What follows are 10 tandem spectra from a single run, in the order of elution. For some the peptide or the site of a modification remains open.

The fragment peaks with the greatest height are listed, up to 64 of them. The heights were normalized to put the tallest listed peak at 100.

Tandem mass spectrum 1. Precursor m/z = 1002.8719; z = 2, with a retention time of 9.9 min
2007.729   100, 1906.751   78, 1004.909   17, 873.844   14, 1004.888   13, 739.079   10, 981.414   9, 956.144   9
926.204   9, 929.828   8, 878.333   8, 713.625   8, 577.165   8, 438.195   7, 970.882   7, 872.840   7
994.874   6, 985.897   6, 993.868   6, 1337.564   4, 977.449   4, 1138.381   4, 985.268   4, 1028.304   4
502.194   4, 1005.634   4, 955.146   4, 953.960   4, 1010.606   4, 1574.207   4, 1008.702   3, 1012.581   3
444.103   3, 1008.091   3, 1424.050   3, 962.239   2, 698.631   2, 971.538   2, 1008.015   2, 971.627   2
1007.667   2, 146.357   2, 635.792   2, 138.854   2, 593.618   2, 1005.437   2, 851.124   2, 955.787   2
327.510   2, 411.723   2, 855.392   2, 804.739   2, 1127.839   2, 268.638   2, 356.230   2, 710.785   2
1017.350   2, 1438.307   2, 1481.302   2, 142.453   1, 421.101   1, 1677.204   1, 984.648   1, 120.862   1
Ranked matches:
1) [Gln->pyro-Glu]-QKM[Oxidation]DS[Phospho]DEDEKEGEEEK: low, 60%
Identified fragments: {"b(4)-CH4SO": 438.195, "b(4)": 502.194, "b(15)^2+": 929.828, "y(8)": 977.449, "precursor-H2O^2+": 993.868, "b(8)": 1028.304}

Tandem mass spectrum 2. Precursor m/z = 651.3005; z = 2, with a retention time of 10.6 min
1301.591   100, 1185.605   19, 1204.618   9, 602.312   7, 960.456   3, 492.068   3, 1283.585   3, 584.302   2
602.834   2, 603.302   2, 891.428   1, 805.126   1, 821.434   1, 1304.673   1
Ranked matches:
1) RKEENFSS[Phospho]PK: low, 60%
Identified fragments: {"precursor-H3PO4^2+": 602.312, "b(7)": 891.428, "b(8)-H3PO4": 960.456, "precursor": 1301.591}

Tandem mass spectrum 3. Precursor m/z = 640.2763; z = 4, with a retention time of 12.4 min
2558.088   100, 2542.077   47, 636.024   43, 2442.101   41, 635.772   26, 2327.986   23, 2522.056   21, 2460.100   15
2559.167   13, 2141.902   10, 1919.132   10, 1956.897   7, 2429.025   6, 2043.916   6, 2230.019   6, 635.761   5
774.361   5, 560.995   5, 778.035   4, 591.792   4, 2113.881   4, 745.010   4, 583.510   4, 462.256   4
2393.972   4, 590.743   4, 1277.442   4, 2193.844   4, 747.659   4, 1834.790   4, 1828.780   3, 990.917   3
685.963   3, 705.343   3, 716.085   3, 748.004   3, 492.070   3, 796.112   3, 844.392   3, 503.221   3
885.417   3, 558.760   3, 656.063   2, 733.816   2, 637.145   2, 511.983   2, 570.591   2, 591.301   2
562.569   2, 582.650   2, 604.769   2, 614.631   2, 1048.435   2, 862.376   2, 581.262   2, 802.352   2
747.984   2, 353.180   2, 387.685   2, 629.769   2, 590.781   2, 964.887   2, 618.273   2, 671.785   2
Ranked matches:
1) ETSVSKEDTDHEEKAS[Phospho]NEDVTK: high, 95%
Identified fragments: {"y(6)^2+": 353.180, "y(7)-H3PO4^2+": 387.685, "y(4)": 462.256, "y(19)^4+": 560.995, "y(5)": 591.301, "precursor-H2O^4+": 635.772, "precursor-NH3^4+": 636.024, "y(6)": 705.343, "y(12)^2+": 733.816, "y(19)^3+": 747.659, "y(7)-H3PO4": 774.361, "y(16)-H3PO4": 1828.780, "y(17)-H3PO4": 1956.897, "y(18)-H3PO4": 2043.916, "b(19)-H3PO4": 2113.881, "y(18)": 2141.902, "b(19)-H2O": 2193.844, "y(20)-H3PO4": 2230.019, "y(20)": 2327.986, "b(21)-H2O": 2393.972, "y(21)": 2429.025, "precursor": 2558.088}

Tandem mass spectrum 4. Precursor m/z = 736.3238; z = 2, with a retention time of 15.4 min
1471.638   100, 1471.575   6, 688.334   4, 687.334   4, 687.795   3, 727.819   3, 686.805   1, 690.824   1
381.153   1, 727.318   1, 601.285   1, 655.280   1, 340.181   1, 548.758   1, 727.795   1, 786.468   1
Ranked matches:
1) GRSGS[Phospho]AAQAEGLC[Carbamidomethyl]K: very low, 35%
2) GRS[Phospho]GSAAQAEGLC[Carbamidomethyl]K: very low, 25%
Identified fragments for the first candidate: {"precursor-H3PO4^2+": 687.334, "precursor-H2O^2+": 727.318, "precursor-NH3^2+": 727.819, "precursor": 1471.638}

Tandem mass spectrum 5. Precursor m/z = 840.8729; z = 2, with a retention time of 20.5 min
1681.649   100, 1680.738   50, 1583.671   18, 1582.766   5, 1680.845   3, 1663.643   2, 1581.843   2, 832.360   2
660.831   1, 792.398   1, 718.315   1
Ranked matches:
1) SASPYPSHSLSS[Phospho]PQR: very low, 25%
2) SASPY[Phospho]PSHSLSSPQR: very low, 10%
3) SASPYPSHS[Phospho]LSSPQR: very low, 10%
4) SASPYPSHSLS[Phospho]SPQR: very low, 5%
Identified fragments for the first candidate: {"y(12)^2+": 718.315, "precursor-NH3^2+": 832.360, "precursor": 1680.738}

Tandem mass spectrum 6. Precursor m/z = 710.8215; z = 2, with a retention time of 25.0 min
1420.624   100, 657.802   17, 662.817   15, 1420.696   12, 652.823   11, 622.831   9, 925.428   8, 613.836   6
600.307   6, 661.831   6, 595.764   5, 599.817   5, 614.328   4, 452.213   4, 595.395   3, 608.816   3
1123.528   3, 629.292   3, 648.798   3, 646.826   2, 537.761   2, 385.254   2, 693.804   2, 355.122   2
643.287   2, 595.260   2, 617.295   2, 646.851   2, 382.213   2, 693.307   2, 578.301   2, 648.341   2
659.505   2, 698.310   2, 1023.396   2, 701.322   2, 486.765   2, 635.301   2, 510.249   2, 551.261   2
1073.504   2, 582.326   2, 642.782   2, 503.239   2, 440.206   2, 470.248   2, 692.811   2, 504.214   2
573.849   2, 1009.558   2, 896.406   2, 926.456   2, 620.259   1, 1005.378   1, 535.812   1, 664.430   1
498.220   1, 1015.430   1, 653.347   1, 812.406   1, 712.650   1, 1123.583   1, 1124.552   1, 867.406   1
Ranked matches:
1) HC[Carbamidomethyl]GLS[Phospho]LSSTPPGK: low, 45%
2) HC[Carbamidomethyl]GLSLS[Phospho]STPPGK: very low, 20%
3) HC[Carbamidomethyl]GLSLSST[Phospho]PPGK: very low, 15%
4) HC[Carbamidomethyl]GLSLSS[Phospho]TPPGK: very low, 10%
Identified fragments for the first candidate: {"b(3)": 355.122, "precursor-H3PO4^2+": 661.831, "b(9)-H3PO4": 925.428, "b(9)-H2O": 1005.378, "b(9)": 1023.396, "y(11)": 1123.528, "precursor": 1420.624}

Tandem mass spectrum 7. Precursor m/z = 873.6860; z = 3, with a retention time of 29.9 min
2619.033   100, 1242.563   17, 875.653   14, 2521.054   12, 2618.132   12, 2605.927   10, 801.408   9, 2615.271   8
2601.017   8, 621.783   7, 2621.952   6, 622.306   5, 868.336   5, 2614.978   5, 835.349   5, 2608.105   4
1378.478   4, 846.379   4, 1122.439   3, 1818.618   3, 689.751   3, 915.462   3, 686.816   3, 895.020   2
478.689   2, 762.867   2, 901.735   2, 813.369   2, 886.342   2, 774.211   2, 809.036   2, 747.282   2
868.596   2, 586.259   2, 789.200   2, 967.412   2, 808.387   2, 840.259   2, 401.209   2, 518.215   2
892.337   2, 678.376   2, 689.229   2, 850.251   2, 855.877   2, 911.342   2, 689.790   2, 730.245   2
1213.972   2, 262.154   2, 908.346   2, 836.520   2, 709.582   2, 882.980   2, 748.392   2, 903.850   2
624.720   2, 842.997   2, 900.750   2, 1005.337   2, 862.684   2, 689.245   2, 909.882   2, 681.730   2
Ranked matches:
1) KQHY[Phospho]LSS[Phospho]EDEPDDNPDVLDSR: low, 40%
2) KQHY[Phospho]LS[Phospho]SEDEPDDNPDVLDSR: very low, 35%
3) KQHYLS[Phospho]S[Phospho]EDEPDDNPDVLDSR: very low, 10%
Identified fragments for the first candidate: {"y(2)": 262.154, "y(7)^2+": 401.209, "b(8)-H3PO4^2+": 518.215, "y(11)^2+": 621.783, "b(9)^2+": 624.720, "b(10)^2+": 689.245, "y(7)": 801.408, "y(8)": 915.462, "b(20)-H2O^2+": 1213.972, "y(11)": 1242.563, "b(14)": 1818.618, "precursor": 2619.033}

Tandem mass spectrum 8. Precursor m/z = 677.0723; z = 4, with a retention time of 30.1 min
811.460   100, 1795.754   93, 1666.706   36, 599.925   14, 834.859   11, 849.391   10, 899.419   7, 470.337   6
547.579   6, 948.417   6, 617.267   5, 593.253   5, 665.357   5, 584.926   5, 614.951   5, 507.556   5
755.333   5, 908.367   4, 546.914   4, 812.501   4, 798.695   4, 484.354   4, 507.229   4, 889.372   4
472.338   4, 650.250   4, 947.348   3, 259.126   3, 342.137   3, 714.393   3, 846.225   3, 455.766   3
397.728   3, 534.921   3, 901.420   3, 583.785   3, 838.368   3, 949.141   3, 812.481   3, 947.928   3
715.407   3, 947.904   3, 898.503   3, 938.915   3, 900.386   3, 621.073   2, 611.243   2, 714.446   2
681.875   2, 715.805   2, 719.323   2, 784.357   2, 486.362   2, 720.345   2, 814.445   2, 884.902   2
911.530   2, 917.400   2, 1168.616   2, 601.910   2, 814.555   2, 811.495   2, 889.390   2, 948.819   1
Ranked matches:
1) RKVSGDSS[Phospho]HTETTAEEVPEDPLLK: very low, 25%
2) RKVSGDS[Phospho]SHTETTAEEVPEDPLLK: very low, 25%
3) RKVS[Phospho]GDSSHTETTAEEVPEDPLLK: very low, 20%
4) RKVSGDSSHT[Phospho]ETTAEEVPEDPLLK: very low, 10%
Identified fragments for the first candidate: {"y(8)^2+": 455.766, "y(4)": 470.337, "b(11)-H3PO4^2+": 583.785, "y(6)": 714.393, "b(14)-H3PO4^2+": 720.345, "y(7)": 811.460, "b(16)-H3PO4^2+": 849.391, "b(16)-H2O^2+": 889.372, "b(17)-H2O^2+": 938.915, "b(17)^2+": 947.904, "y(10)": 1168.616, "b(15)": 1666.706, "b(16)": 1795.754}

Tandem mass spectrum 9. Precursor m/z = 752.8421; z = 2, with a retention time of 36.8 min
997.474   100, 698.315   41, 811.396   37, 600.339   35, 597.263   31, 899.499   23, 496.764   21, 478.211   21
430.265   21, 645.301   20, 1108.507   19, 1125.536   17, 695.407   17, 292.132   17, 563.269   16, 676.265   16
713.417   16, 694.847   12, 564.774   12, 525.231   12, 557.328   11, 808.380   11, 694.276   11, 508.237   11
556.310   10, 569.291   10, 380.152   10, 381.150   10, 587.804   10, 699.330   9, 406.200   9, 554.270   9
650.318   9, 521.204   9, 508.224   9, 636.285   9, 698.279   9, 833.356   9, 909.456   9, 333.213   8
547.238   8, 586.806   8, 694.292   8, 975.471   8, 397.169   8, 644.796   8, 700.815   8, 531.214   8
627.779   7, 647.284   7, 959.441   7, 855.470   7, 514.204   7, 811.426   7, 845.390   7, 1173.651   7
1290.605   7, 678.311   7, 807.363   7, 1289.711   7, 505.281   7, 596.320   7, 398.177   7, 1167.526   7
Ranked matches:
1) SEYQWITS[Phospho]PSVK: very high, 98%
Identified fragments: {"y(3)": 333.213, "y(7)^2+": 406.200, "y(4)": 430.265, "int. YQW": 478.211, "y(9)-H2O^2+": 554.270, "y(9)^2+": 563.269, "y(5)": 597.263, "y(6)-H3PO4": 600.339, "y(10)-NH3^2+": 636.285, "y(10)^2+": 644.796, "b(5)-H2O": 676.265, "b(5)": 694.276, "y(6)": 698.315, "y(11)-NH3^2+": 700.815, "y(7)-H3PO4": 713.417, "b(6)": 807.363, "y(7)": 811.396, "y(8)-H3PO4": 899.499, "y(8)": 997.474, "y(9)-NH3": 1108.507, "y(9)": 1125.536}

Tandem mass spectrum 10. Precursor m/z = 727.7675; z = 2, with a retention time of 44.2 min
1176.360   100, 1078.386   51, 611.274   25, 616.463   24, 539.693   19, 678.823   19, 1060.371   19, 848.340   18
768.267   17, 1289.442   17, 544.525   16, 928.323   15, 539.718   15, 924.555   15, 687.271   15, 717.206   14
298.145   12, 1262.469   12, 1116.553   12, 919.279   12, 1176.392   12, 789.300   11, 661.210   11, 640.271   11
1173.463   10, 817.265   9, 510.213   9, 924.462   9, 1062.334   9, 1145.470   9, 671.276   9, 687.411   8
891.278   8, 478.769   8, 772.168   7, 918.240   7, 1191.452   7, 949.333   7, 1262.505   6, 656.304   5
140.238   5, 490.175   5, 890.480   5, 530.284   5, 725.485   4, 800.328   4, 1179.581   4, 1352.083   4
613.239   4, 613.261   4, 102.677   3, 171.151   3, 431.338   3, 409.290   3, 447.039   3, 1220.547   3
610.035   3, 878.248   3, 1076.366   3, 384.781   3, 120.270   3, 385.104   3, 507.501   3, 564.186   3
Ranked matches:
1) YLEES[Phospho]DEDDLF: high, 85%
2) Y[Phospho]LEESDEDDLF: very low, 5%
Identified fragments for the first candidate: {"b(6)": 817.265, "b(7)-H3PO4": 848.340, "b(9)-H3PO4": 1078.386, "b(9)": 1176.360, "b(10)-H3PO4": 1191.452, "b(10)": 1289.442}

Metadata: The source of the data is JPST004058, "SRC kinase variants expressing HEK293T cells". The sample comes from Homo sapiens. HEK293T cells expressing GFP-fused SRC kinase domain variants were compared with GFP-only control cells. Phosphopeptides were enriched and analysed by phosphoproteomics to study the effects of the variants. Experimental condition: strain: HEK293T; material: cell lysate; extract: TiO2 phosphopeptide enrichment; genotype: GFP only (control). The proteins had been digested by trypsin.